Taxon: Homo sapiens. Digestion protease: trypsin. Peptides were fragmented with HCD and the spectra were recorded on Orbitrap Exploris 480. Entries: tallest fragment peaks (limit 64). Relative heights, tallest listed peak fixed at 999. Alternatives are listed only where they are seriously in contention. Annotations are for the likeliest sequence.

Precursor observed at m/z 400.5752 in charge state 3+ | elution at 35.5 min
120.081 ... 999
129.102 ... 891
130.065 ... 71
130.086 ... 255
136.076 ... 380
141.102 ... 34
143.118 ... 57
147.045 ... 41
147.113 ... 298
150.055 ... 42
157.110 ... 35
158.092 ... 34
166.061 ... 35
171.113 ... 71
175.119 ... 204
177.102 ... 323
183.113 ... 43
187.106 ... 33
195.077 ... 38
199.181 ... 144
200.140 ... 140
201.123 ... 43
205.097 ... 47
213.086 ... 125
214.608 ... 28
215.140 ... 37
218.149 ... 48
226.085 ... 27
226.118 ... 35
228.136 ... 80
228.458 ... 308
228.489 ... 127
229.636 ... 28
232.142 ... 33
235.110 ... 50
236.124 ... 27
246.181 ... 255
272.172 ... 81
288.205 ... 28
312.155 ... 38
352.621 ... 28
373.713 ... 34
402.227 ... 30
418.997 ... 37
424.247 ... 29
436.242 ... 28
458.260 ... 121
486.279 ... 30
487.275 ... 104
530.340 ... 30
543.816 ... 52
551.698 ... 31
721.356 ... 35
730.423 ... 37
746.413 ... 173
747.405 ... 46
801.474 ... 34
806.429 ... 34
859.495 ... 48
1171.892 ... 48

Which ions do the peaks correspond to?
{"y1+": 147.113, "y2+": 246.181, "y4+": 530.340, "y6+": 746.413, "y6++": 373.713, "y7+": 859.495, "y8++": 487.275, "y9++": 543.816, "y1-H2O+": 129.102, "y1-NH3+": 130.086, "a2+": 199.181}

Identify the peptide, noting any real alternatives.
* LLNLSERQVK - near certain, 99%